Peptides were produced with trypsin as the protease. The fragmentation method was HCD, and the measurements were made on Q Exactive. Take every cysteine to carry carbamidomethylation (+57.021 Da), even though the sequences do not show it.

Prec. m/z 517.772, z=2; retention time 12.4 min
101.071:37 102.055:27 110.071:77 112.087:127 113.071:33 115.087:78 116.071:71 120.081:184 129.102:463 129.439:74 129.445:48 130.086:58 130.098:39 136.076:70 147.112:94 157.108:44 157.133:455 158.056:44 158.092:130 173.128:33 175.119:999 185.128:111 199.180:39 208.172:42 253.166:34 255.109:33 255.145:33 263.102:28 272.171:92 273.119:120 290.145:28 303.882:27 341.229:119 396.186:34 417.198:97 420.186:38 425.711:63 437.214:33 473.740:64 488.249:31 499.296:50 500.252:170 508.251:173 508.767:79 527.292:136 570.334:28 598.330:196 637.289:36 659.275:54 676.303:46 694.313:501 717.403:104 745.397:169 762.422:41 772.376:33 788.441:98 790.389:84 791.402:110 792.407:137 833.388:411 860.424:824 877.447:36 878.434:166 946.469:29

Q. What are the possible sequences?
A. AIRGEAFDR 0.99

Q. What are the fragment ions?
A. imm. E 102.055 | imm. R-NH3 112.087 | imm. F 120.081 | y1-H2O 157.108 | a2 157.133 | y1-NH3 158.092 | y1 175.119 | b2 185.128 | b5-H2O++ 255.145 | internal FD 263.102 | y2-NH3 273.119 | y2 290.145 | b3 341.229 | y7-NH3++ 417.198 | y3-NH3 420.186 | y7++ 425.711 | y3 437.214 | y8-NH3++ 473.740 | a5 499.296 | y4 508.251 | parent-H2O++ 508.767 | b5 527.292 | a6 570.334 | b6 598.330 | y5 637.289 | y6-H2O 676.303 | y6 694.313 | a7 717.403 | b7 745.397 | y7-NH3 833.388 | b8 860.424 | y8-NH3 946.469